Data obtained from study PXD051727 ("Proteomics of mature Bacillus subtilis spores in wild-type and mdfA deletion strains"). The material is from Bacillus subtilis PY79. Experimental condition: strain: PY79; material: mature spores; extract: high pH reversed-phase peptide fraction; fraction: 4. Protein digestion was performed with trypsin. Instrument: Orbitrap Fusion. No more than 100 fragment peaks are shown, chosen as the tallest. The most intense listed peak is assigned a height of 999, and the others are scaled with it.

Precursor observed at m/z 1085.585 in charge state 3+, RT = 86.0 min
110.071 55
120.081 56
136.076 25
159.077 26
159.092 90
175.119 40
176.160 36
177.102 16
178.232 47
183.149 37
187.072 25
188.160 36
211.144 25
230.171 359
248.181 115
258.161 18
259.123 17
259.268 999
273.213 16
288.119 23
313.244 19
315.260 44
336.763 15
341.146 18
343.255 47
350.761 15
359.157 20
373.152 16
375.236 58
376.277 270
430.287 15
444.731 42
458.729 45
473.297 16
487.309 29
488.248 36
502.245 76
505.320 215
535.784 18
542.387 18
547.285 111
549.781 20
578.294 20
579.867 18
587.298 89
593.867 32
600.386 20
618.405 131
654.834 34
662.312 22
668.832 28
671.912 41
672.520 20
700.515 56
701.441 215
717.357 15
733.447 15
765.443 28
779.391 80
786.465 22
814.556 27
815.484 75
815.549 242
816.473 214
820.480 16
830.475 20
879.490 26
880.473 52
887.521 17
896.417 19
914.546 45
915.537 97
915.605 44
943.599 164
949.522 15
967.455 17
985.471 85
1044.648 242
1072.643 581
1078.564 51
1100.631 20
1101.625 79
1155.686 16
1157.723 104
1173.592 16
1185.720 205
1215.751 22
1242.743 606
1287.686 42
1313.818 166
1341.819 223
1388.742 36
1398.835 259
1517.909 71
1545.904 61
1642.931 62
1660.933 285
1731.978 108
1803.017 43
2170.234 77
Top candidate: [TMT6plex]-LK[TMT6plex]NEEIGVGFN[Deamidated]AATGEWVNM[Oxidation]IEK[TMT6plex] isolated at M+1 (85%) / [TMT6plex]-LK[TMT6plex]NEEIGVGFN[Deamidated]AATGEWVN[Deamidated]M[Oxidation]IEK[TMT6plex] (5%)
The 1 Da shift has two readings: isotope or deamidation.
Molecular formula: C137[13C]12H236N31[15N]3O44S
Calculated monoisotopic mass: 3252.7309 Da
Intensity explained: 58%
Taxon: Bacillus subtilis
Precursor neutral mass: 3253.733 Da (M+1 peak)
Identified fragments (best match):
imm. F 120.081
TG internal 159.077
imm. W 159.092
N[Deamidated]A internal 187.072
cleaved tag 230.171
TGE internal 288.119
a1 315.260
b1 343.255
b2(2+) 350.761
N[Deamidated]AAT internal 359.157
GEW internal 373.152
y1 376.277
y2-H2O 487.309
y2 505.320
y3 618.405
a2 672.520
b2 700.515
y4-CH4SO 701.441
y4 765.443
b3 814.556
y5-CH4SO 815.484
y5 879.490
a4 915.605
b4 943.599
a5 1044.648
b5 1072.643
y7-CH4SO 1100.631
y7-CH4SO+i 1101.625
b6 1185.720
b7 1242.743
a8 1313.818
b8 1341.819
b9 1398.835
a10 1517.909
b10 1545.904
b11-H2O 1642.931
b11 1660.933
b12 1731.978
b13 1803.017